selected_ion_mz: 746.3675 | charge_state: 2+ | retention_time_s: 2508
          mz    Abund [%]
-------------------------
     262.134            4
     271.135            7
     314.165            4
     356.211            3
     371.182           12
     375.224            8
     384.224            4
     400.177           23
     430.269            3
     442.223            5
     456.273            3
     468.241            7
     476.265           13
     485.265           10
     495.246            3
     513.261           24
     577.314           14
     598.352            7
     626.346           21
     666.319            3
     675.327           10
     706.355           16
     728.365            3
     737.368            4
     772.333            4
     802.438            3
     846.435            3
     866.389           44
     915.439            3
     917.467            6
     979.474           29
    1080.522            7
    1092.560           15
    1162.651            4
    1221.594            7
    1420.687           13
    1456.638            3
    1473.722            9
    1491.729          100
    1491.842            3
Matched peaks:
- 262.134: y2 +DK
- 375.224: y3 +L
- 476.265: y4 +T
- 577.314: y5 +T
- 706.355: y6 +E
- 866.389: y7 +C(cam)
- 979.474: y8 +L
- 1092.560: y9 +L
- 1221.594: y10 +E
- 675.327: y12²⁺ +GA
- 1420.687: y13 +A
- 271.135: b4
- 400.177: b5 +E
- 513.261: b6 +L
- 626.346: b7 +L
- 666.319: y12-H2O²⁺
- 495.246: b6-H2O
- 485.265: a6
- 598.352: a7
- 737.368: precursor-H2O²⁺
- 1491.729: precursor
Putative peptide: AAGAELLC(cam)ETTLDK
Probability correct: 99%
Not ruled out: nothing close
Modified residues: carbamidomethylation on C8 | Calculated mass: 1490.7287 Da | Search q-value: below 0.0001 | Precursor neutral mass: 1490.720 Da | Residues whose order the peaks leave open: G3-A4, D13-K14

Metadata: The protease used was trypsin.